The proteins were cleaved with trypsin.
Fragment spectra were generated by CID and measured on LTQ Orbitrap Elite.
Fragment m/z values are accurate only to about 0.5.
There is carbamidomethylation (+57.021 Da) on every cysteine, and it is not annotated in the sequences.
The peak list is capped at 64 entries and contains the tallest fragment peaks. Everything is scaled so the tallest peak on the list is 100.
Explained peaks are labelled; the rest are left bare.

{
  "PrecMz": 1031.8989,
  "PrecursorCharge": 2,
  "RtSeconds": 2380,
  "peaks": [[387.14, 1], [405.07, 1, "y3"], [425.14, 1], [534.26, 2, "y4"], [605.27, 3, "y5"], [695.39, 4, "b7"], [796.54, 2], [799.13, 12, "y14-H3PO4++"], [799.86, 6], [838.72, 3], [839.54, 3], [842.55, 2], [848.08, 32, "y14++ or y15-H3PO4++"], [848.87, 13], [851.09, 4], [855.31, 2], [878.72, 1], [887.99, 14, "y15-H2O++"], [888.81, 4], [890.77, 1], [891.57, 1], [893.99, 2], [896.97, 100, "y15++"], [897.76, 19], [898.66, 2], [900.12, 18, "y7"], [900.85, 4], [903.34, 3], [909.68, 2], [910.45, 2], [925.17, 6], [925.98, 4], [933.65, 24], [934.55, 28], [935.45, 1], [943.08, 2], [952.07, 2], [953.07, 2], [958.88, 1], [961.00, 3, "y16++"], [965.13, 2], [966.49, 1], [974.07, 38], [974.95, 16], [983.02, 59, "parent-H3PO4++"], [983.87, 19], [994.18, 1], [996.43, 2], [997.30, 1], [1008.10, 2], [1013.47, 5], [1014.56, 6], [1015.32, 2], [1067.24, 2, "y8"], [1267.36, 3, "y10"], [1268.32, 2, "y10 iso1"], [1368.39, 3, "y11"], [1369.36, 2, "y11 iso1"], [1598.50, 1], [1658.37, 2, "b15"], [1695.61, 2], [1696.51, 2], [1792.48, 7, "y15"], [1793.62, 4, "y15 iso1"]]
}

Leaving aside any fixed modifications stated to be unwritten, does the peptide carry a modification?
Yes; phosphorylation on S11 and phosphorylation on S12.

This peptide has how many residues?
The peptide is 18 residues long.

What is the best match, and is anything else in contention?
AAQPPTETAES[Phospho]S[Phospho]QAEEEK (confidence 98%)

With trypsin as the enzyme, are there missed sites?
No.

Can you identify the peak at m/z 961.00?
For m/z 961.00, the assignment is y16++: the last 16 residues (QPPTETAESSQAEEEK), charge 2+.

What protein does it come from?
Neuromodulin (Gap43, P06837), residues 182 to 199.